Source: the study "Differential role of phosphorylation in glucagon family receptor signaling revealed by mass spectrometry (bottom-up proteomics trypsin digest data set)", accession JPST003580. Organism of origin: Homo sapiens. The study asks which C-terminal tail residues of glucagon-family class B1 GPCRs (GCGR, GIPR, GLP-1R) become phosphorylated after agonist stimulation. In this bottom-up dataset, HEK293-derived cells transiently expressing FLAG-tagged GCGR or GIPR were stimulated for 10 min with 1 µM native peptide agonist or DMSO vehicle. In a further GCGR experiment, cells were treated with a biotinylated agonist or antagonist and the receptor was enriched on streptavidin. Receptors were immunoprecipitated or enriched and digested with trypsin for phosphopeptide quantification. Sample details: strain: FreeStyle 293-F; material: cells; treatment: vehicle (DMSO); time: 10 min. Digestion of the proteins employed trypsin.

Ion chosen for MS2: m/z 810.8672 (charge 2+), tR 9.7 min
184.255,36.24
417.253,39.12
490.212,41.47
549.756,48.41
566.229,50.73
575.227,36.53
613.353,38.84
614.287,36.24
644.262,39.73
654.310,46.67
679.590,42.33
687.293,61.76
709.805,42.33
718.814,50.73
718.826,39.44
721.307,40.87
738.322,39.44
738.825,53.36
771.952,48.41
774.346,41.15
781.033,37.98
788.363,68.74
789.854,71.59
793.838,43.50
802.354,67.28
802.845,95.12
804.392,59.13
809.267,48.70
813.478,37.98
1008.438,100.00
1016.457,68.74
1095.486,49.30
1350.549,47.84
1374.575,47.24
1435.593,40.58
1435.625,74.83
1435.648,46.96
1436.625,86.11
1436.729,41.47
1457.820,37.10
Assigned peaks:
1008.438,y9
1095.486,y10
1435.625,y13
687.293,b12^2+
709.805,y13-NH3^2+
802.354,prec-NH3^2+
1436.625,y13 M+1
First choice: [Carbamidomethyl]-KPENSAESNTEETK 30%; or K[Carbamidomethyl]PENSAESNTEETK 5%
The doubt is over which residue is modified.
Precursor neutral mass: 1619.720 Da